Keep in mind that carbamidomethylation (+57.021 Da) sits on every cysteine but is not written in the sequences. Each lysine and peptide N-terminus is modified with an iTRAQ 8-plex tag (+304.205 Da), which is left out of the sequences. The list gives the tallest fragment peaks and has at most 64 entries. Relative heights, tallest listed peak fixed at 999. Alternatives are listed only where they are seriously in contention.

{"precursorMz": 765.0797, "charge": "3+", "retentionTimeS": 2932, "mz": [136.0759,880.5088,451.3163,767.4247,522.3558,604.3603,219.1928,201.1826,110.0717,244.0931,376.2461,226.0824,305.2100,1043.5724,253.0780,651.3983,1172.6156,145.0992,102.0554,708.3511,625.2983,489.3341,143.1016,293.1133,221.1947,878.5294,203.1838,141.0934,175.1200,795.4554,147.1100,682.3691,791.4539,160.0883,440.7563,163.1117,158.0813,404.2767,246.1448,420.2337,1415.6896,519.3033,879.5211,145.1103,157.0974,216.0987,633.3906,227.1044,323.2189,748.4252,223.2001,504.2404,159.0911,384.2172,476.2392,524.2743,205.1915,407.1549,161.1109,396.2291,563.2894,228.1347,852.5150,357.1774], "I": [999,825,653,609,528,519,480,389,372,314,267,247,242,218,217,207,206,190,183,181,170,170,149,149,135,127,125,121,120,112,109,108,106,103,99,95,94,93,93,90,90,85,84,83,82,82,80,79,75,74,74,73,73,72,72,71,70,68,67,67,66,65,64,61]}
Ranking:
- AIDYLYENELNEAK (0.99)
Mods: only the fixed ones
Formula: C89[13C]14H161N23[15N]2O33
Theoretical neutral mass: 2292.2099 Da
Mass error: +3.2 ppm
Share of listed intensity explained: 56%
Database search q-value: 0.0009
Neutral mass: 2292.217 Da
Fragment assignments: imm(E) at 102.06, imm(Y) at 136.08, internal EN-CO at 216.10, internal EN-H2O at 226.08, internal LN at 228.13, internal EN at 244.09, internal YE at 293.11, internal NEL at 357.18, b1+ at 376.25, internal YEN at 407.15, y1+ at 451.32, b2+ at 489.33, y2+ at 522.36, b3+ at 604.36, y3-H2O+ at 633.39, y3+ at 651.40, b4+ at 767.42, a5+ at 852.52, y5+ at 878.53, b5+ at 880.51, b6+ at 1043.57, b7+ at 1172.62, b9+ at 1415.69

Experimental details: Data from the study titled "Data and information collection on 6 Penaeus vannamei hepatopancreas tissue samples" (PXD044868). The sample is from Penaeus vannamei. The proteins underwent trypsin digestion. Spectra from Q Exactive HF.